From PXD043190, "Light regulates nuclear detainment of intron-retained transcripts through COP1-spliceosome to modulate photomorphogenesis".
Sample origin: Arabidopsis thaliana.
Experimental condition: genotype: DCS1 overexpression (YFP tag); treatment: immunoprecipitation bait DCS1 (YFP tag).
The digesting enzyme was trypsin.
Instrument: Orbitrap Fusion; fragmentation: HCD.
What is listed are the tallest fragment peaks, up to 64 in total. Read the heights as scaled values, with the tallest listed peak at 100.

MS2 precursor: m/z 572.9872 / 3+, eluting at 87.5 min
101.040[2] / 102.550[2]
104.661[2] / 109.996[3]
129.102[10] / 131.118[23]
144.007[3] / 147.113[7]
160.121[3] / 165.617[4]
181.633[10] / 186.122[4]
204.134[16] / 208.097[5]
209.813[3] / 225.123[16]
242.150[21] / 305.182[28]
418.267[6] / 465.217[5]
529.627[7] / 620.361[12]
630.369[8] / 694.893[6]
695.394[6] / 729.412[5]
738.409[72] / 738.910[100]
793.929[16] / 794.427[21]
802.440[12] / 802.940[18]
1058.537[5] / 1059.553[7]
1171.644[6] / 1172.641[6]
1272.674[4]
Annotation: y14²⁺ M+1 738.910, y14²⁺ 738.409, y3 305.182, b2 242.150, y15-NH3²⁺ M+1 794.427, y15²⁺ M+1 802.940, b2-NH3 225.123, y2 204.134, y15-NH3²⁺ 793.929, y15²⁺ 802.440, y6 620.361, y1-H2O 129.102, y12²⁺ 630.369, y1 147.113, y13²⁺ M+1 695.394, y4 418.267, y13²⁺ 694.893, y2-H2O 186.122
Suggested sequence: LQSEAVREAITTITGK
Confidence: 0.99
Competing matches: none
PTMs: none | Calculated mass: 1715.9418 Da | Mass error: -1.2 ppm | Explained intensity: 78% | Cleavages seen: 9 of 15 | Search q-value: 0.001 | Residues whose order the peaks leave open: A5-I10